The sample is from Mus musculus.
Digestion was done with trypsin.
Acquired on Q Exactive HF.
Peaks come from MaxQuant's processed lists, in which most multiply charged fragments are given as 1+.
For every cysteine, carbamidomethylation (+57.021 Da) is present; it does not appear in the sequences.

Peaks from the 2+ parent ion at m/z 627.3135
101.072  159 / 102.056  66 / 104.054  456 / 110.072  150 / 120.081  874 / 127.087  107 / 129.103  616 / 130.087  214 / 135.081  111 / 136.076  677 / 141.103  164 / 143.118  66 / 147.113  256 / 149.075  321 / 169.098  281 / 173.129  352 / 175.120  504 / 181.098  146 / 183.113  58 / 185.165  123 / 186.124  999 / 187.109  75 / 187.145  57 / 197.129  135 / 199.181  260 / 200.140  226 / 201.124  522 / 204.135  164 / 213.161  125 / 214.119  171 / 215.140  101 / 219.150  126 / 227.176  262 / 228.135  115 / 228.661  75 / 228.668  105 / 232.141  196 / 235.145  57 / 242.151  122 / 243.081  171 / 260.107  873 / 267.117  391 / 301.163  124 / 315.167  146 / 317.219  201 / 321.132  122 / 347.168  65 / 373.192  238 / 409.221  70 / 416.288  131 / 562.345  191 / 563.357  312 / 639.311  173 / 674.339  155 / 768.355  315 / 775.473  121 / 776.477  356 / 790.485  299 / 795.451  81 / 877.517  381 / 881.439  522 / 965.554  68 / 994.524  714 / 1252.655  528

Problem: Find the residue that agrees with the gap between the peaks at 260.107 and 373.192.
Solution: A difference of 113.085 is observed; it matches leucine or isoleucine (L/I), residue mass 113.084.

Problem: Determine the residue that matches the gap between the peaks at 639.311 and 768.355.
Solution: Peak-to-peak difference 129.044; matches glutamate (E), residue mass 129.043.

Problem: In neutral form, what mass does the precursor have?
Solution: Neutral mass = 2 × (m/z − 1.00728) = 1252.612 Da.

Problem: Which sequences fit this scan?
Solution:
* MQLLETEFSR (0.99)

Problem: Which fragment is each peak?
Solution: y1 = 175.120, y3 = 409.221, y5 = 639.311, y6 = 768.355, y7 = 881.439, y8 = 994.524, b2 = 260.107, b3 = 373.192, b2-NH3 = 243.081, immonium Q = 101.072, immonium E = 102.056, immonium M = 104.054, immonium F = 120.081

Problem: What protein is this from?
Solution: Mitotic spindle assembly checkpoint protein MAD1 (Mad1l1, Q9WTX8), residues 674 to 683.

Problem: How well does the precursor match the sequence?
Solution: The theoretical value, m/z 627.3134, yields a relative error of +0.2 ppm.